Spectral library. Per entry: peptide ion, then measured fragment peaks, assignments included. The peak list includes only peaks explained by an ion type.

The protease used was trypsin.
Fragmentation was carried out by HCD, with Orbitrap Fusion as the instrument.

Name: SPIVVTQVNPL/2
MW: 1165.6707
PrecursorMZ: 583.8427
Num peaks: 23
157.0968 5 a2
185.0928 5 b2
211.1444 6 y2-H2O
213.1599 3 internal IV
214.1186 4 internal VN
229.1549 100 y2
230.1143 6 internal TQ
298.1766 16 b3
310.2126 7 internal PIV
311.1721 4 internal VNP
326.1714 4 y3-NH3
329.1831 4 internal VTQ
343.1975 4 y3
369.2493 4 a4
379.2345 4 b4-H2O
397.2443 25 b4
428.2495 5 internal VVTQ
443.2245 4 internal TQVN
496.3144 17 b5
579.3525 8 b6-H2O
707.4099 4 b7-H2O
725.4192 5 b7
824.4857 8 b8
ID confidence: very high, 99%